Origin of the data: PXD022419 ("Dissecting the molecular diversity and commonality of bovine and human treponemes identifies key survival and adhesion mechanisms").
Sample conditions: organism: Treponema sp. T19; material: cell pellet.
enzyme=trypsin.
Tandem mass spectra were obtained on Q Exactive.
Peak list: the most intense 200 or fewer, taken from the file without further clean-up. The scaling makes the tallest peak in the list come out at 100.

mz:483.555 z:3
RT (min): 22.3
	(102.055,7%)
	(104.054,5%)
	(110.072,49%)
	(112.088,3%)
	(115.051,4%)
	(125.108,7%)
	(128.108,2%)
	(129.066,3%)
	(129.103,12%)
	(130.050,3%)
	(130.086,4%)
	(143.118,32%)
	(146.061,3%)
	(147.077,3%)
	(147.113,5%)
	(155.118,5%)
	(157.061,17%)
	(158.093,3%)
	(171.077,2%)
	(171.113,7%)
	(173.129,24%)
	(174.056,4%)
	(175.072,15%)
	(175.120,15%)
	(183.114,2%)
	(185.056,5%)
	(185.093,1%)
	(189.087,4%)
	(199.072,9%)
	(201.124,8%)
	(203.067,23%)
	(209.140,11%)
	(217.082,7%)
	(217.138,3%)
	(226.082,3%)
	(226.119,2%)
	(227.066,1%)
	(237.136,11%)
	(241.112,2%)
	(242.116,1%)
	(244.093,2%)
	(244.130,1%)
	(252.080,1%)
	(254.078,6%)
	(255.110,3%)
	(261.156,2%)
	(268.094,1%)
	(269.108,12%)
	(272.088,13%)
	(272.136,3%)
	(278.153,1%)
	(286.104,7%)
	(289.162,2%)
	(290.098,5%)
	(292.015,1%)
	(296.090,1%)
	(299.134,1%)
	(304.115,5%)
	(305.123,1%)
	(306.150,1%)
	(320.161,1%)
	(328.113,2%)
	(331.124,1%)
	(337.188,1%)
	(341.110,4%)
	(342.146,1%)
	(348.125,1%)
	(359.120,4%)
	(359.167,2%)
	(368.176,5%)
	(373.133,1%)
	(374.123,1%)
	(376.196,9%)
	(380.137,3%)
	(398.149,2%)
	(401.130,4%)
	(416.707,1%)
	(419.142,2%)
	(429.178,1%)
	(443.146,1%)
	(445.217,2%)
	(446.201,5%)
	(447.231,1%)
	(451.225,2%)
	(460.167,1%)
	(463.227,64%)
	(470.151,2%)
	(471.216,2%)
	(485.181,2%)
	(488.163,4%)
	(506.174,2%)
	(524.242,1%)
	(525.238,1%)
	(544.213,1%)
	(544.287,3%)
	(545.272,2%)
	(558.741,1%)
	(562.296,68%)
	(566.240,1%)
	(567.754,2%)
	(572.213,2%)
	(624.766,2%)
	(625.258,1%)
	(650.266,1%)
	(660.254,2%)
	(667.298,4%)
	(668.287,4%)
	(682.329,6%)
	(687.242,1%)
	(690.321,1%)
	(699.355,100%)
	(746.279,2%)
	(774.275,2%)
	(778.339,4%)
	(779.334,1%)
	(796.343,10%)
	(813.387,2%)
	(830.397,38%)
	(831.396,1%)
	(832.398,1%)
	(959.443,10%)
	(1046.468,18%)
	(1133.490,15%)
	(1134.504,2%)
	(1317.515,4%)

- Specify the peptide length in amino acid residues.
  13 residues long.

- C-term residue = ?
  R = arginine.

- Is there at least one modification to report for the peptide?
  Modifications to report: none.

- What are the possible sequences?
  LSDSSEMHVSSNR
Chance of being right: 99%

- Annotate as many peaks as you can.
  102.06 is Imm-E; 104.05 is Imm-M; 110.07 is Imm-H; 112.09 is Imm-R-NH3; 147.08 is internal-SS-CO; 157.06 is internal-SS-H2O; 158.09 is y1-NH3+; 173.13 is a2+; 175.07 is internal-SS; 175.12 is y1+; 183.11 is b2-H2O+; 185.06 is internal-SD-H2O; 189.09 is internal-SE-CO; 199.07 is internal-SE-H2O; 201.12 is b2+; 203.07 is internal-SD; 209.14 is internal-HV-CO; 217.08 is internal-SE; 237.14 is internal-HV; 241.11 is internal-MH-CO; 242.12 is internal-MH-CO isotope; 269.11 is internal-MH; 272.09 is internal-SDS-H2O; 272.14 is y2-NH3+; 286.10 is internal-SSE-H2O; 289.16 is y2+; 290.10 is internal-SDS; 304.12 is internal-SSE; 348.13 is internal-SEM; 359.17 is y3-NH3+; 368.18 is internal-MHV; 376.20 is y3+; 380.14 is internal-EMH-H2O; 398.15 is internal-EMH; 419.14 is internal-DSSE; 445.22 is y4-H2O+; 446.20 is y4-NH3+; 463.23 is y4+; 471.22 is y8-H2O++; 485.18 is internal-SEMH; 544.29 is y5-H2O+; 545.27 is y5-NH3+; 558.74 is y10-NH3++; 562.30 is y5+; 624.77 is y11++; 668.29 is y12++; 682.33 is y6-NH3+; 699.36 is y6+; 830.40 is y7+; 831.40 is y7+ isotope; 832.40 is y7+ 2nd isotope; 959.44 is y8+; 1046.47 is y9+

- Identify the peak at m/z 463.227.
  m/z 463.227 is identified as y4+, representing the last 4 residues (SSNR), charge 1+.

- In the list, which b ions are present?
  b2.